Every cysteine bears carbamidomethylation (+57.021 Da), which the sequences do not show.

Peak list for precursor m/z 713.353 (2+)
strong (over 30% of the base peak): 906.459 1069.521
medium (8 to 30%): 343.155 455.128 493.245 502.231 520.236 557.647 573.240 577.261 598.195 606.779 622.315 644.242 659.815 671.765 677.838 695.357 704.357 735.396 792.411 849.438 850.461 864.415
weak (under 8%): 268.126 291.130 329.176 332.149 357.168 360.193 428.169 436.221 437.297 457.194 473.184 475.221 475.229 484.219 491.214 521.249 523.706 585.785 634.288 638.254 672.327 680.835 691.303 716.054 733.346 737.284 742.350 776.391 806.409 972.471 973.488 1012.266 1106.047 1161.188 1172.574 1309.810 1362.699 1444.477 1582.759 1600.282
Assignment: APSTYGGGLSVSSSR
Match probability: 0.99
Lower-ranked matches: nothing close
Molecular formula: C59H96N18O23; Calculated monoisotopic mass: 1424.6896 Da; Share of listed intensity explained: 51%; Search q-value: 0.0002; Neutral mass: 1424.691 Da; Residues the ladder does not order: P2-S3, S10-V11, S12-R15
Identified fragments: y4 436.221; b5-H2O 502.231; b5 520.236; b6 577.261; y12 2+ 585.785; y6 622.315; b7 634.288; y14 2+ 677.838; b8 691.303; parent-H2O 2+ 704.357; y7 735.396; y8 792.411; y9 849.438; y10 906.459; b11-H2O 972.471; y11 1069.521

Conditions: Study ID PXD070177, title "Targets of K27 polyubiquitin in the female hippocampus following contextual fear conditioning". Species of origin: Rattus norvegicus. Digestion protease: trypsin. Instrument used: Bruker Daltonics timsTOF series.